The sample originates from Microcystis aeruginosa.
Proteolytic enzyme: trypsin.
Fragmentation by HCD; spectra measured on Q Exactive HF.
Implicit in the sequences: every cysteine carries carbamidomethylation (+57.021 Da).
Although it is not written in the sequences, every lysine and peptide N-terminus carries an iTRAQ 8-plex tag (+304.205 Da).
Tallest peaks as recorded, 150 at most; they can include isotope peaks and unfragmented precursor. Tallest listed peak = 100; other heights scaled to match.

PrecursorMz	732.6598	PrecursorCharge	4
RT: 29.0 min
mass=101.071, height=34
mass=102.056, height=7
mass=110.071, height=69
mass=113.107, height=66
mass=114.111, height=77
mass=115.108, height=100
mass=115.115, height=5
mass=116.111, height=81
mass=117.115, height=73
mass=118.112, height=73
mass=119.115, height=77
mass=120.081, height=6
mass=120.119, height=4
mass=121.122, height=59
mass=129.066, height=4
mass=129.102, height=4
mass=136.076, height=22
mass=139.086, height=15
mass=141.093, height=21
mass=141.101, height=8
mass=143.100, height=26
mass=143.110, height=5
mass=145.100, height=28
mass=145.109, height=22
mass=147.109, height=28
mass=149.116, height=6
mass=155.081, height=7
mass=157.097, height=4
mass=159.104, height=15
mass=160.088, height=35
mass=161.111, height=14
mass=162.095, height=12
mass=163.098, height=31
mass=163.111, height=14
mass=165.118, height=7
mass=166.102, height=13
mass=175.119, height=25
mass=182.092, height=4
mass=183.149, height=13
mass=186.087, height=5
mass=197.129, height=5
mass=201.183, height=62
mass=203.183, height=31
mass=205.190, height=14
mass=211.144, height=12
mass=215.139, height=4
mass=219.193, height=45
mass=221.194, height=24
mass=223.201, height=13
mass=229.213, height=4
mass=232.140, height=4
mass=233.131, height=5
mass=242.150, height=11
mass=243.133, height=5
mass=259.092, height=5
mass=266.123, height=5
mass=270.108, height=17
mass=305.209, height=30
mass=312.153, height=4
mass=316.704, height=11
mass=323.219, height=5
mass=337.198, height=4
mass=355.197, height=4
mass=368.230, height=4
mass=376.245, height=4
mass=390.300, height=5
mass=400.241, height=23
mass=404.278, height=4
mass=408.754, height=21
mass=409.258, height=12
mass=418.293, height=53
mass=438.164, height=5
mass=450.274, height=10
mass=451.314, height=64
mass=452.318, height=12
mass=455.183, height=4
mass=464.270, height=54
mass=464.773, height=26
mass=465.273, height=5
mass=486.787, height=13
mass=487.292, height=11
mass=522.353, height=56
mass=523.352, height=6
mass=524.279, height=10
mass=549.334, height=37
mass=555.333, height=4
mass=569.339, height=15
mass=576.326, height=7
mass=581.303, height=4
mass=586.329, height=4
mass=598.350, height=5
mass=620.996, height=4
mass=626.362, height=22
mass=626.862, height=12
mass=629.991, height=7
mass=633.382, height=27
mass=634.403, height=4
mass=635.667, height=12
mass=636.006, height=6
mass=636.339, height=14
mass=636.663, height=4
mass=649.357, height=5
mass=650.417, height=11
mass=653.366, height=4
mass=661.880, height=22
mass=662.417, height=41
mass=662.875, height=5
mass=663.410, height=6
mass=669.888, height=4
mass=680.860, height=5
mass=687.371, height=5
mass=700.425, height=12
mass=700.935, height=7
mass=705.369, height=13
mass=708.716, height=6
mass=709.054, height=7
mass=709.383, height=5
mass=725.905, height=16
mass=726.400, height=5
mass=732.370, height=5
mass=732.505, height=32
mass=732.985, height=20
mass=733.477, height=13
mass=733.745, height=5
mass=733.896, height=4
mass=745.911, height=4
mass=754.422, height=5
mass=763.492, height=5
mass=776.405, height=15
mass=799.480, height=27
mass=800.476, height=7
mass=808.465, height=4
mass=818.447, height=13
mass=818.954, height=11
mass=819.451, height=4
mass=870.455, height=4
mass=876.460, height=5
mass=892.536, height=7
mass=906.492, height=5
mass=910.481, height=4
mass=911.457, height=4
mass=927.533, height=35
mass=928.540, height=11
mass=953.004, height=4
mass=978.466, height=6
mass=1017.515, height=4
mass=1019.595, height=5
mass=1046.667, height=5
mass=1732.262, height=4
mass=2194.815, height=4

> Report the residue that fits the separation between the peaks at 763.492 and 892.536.
Gap: 129.044 | Match: glutamate (E) | Residue mass: 129.043

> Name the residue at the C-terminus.
K, lysine.

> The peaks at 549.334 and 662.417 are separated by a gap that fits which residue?
A difference of 113.083 is observed; it matches leucine or isoleucine (L/I), residue mass 113.084.

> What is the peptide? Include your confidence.
1) IMIHQPLGGAQGQATDIEIQAK, probability 99%

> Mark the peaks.
451.314 y1
522.353 y2
650.417 y3
763.492 y4
892.536 y5
418.293 b1
549.334 b2
662.417 b3
799.480 b4
400.241 b4++
927.533 b5
464.270 b5++
569.339 b7++
626.362 b9++
661.880 b10++
725.905 b11++
754.422 b12++
818.447 b13++
633.382 y3-NH3
653.366 b10-NH3++
745.911 b12-NH3++
953.004 b16-H2O++
390.300 a1
186.087 int. GGA
524.279 int. PLGGAQ
101.071 imm Q
102.056 imm E
110.071 imm H
305.209 cleaved tag
113.107 reporter
114.111 reporter
115.108 reporter
115.115 reporter
116.111 reporter
117.115 reporter
118.112 reporter
119.115 reporter
120.119 reporter
121.122 reporter
452.318 y1 M+1
464.773 b5++ M+1
465.273 b5++ M+2
523.352 y2 M+1
626.862 b9++ M+1
818.954 b13++ M+1
819.451 b13++ M+2
928.540 b5 M+1